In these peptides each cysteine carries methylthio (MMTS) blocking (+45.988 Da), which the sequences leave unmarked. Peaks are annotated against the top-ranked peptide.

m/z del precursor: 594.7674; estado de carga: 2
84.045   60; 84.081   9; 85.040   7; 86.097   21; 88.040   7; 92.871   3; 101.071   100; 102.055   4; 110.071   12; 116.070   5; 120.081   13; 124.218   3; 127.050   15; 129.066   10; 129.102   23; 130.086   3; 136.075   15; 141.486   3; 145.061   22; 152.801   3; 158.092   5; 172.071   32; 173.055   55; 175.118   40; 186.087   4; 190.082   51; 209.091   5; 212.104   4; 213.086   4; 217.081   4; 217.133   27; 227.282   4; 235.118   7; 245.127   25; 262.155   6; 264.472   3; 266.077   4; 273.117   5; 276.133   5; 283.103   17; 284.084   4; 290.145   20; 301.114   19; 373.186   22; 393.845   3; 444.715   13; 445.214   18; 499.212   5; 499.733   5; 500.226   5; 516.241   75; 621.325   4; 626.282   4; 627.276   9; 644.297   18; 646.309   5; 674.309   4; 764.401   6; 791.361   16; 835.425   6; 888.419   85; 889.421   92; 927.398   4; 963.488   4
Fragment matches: 84.045 (imm(E-18)), 88.040 (a(1)), 101.071 (imm(Q)), 102.055 (imm(E)), 120.081 (imm(F)), 145.061 (a(2)), 158.092 (y(1)-17), 173.055 (b(2)), 175.118 (y(1)), 186.087 (int(GQ)), 217.133 (int(PF-28)), 245.127 (int(PF)), 273.117 (a(3)), 276.133 (int(FQ)), 283.103 (b(3)-18), 284.084 (b(3)-17), 290.145 (y(2)), 301.114 (b(3)), 373.186 (int(QPF)), 444.715 (y(7)(2+)), 499.212 (y(4)-17), 499.733 (y(8)-18(2+)), 500.226 (y(8)-17(2+)), 516.241 (y(4)), 626.282 (y(5)-18), 627.276 (y(5)-17), 644.297 (y(5)), 791.361 (y(6)), 888.419 (y(7)), 889.421 (y(7)+i)
Possible sequences:
* DGQPFQPEDR	99%
Modified residues: none
Molecular formula: C50H73N15O19
Theoretical neutral mass: 1187.5207 Da
Precursor error: -0.4 ppm
Cleavages seen: 7 of 9
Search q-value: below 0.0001

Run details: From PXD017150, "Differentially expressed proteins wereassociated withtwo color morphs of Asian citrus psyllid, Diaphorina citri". Sample origin: Diaphorina citri. Proteins were subjected to digestion with trypsin. The mass spectrometer was Q Exactive.